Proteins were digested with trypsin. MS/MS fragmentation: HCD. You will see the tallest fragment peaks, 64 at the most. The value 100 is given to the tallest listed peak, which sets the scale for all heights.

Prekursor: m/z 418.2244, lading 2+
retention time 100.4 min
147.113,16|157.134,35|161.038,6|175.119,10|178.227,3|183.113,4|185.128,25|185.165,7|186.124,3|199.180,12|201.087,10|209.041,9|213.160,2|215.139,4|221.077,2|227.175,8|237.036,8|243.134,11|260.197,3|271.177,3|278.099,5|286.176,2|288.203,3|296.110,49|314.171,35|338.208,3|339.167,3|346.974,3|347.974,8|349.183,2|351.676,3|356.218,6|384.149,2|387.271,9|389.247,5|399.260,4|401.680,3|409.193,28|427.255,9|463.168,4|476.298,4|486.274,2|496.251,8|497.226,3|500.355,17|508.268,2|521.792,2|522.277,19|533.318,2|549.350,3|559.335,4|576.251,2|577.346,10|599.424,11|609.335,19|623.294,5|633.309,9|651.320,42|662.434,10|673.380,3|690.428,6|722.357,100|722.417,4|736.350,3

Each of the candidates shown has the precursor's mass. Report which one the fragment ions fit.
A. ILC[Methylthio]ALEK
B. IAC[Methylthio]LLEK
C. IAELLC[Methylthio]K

Choice C (IAELLC[Methylthio]K). How many b and y ions does each candidate match? 4 for A, 5 for B and 9 for C.

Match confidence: almost certain
Fragment assignments: 147.113 y1 | 157.134 a2 | 185.128 b2 | 199.180 int LL-CO | 201.087 int AE | 215.139 int EL-CO | 227.175 int LL | 243.134 int EL | 278.099 y2-H2O | 286.176 a3 | 296.110 y2 | 314.171 b3 | 338.208 int ELL-H2O | 356.218 int ELL | 399.260 a4 | 409.193 y3 | 427.255 b4 | 522.277 y4 | 633.309 y5-H2O | 651.320 y5 | 722.357 y6